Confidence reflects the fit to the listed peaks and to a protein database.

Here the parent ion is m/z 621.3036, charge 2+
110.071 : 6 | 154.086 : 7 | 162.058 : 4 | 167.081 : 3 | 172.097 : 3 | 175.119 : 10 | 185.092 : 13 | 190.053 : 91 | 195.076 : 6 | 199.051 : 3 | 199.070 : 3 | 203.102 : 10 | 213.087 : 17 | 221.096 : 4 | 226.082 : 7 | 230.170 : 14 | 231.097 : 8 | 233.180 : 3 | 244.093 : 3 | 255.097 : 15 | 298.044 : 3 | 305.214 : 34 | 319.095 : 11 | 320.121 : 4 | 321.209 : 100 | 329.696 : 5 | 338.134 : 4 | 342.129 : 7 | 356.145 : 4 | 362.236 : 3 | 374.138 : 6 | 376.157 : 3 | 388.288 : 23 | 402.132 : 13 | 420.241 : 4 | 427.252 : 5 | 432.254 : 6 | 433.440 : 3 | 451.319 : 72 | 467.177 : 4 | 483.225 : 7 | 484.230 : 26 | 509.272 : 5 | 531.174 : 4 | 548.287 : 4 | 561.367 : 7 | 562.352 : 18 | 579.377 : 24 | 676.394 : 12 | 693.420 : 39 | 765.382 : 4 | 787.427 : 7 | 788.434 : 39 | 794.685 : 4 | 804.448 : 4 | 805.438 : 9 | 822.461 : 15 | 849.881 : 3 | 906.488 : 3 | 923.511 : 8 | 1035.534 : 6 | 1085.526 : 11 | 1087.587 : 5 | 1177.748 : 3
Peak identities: y1 +K(tmtpro) 451.319; y2 +Q 579.377; y3 +N 693.420; y4 +E 822.461; y5 +T 923.511; b1 +(ac)-M(ox) 190.053; b2 +E 319.095; y2-H2O 561.367; y2-NH3 562.352; y3-NH3 676.394; y4-H2O 804.448; y4-NH3 805.438; y5-NH3 906.488; y6-NH3 1035.534; b2-CH4SO 255.097; b3-CH4SO 356.145; b3-H2O 402.132; b4-H2O 531.174; a1 162.058; internal ET-CO 203.102; internal ET-H2O 213.087; internal EN-H2O 226.082; internal ET 231.097; internal EN 244.093; intact tag 305.214
Shortlist:
1) (ac)-M(ox)ETENQK(tmtpro), secure, 99%
Chemical formula: C44[13C]7H85N11[15N]2O20S; Calculated mass: 1240.5930 Da; Share of listed intensity explained: 54%

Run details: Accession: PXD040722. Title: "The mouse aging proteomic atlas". Biological source: Mus musculus. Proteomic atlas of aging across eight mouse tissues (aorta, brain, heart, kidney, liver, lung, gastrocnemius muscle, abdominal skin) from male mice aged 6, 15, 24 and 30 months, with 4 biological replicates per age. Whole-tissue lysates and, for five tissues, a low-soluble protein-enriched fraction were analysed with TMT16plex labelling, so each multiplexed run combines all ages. Sample conditions: strain: C57BL/6J; genotype: wild type; mixed in run: ages 6, 15, 24 and 30 months. Proteins were digested with trypsin. The instrument in this experiment was Orbitrap Fusion Lumos.